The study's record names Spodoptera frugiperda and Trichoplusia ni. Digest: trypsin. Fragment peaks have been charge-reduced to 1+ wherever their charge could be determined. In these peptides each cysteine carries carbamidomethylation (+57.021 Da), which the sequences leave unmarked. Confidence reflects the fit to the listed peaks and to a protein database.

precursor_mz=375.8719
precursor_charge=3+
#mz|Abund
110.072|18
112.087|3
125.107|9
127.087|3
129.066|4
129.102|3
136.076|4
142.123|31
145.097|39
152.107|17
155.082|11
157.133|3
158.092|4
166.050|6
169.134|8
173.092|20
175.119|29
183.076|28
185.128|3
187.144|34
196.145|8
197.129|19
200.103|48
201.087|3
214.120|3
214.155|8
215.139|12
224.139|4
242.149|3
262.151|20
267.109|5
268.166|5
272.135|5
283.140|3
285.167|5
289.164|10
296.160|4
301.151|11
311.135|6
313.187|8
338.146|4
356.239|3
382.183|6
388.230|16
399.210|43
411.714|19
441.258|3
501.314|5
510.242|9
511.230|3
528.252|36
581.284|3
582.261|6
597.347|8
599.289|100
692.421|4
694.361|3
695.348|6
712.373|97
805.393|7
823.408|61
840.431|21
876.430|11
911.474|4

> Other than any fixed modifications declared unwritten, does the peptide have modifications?
No, nothing to report.

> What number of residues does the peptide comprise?
10 residues in total.

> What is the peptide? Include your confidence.
LTAQLAEHSR, 0.99

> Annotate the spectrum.
* 110.072 = imm H
* 112.087 = imm R-NH3
* 145.097 = TA-CO internal
* 155.082 = TA-H2O internal
* 157.133 = LA-CO internal
* 158.092 = y1-NH3
* 173.092 = TA internal
* 175.119 = y1
* 183.076 = AE-H2O internal
* 185.128 = LA internal
* 187.144 = a2
* 197.129 = b2-H2O
* 200.103 = AQ internal
* 201.087 = AE internal
* 214.155 = QL-CO internal
* 215.139 = b2
* 242.149 = QL internal
* 262.151 = y2
* 267.109 = EH internal
* 268.166 = b3-H2O
* 283.140 = TAQ-H2O internal
* 301.151 = TAQ internal
* 313.187 = AQL internal
* 338.146 = AEH internal
* 382.183 = y3-NH3
* 399.210 = y3
* 411.714 = y7-H2O++
* 510.242 = y4-H2O
* 511.230 = y4-NH3
* 528.252 = y4
* 581.284 = y5-H2O
* 582.261 = y5-NH3
* 599.289 = y5
* 694.361 = y6-H2O
* 695.348 = y6-NH3
* 712.373 = y6
* 823.408 = y7-NH3
* 840.431 = y7
* 911.474 = y8

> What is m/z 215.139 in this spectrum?
The ion b2 gives the peak at m/z 215.139; it corresponds to the first 2 residues (LT), charge 1+.

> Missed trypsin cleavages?
None were missed.

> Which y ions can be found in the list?
y1, y2, y3, y4, y5, y6, y7 and y8.

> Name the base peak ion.
m/z: 599.289 | Ion: y5 | Description: the last 5 residues (AEHSR), charge 1+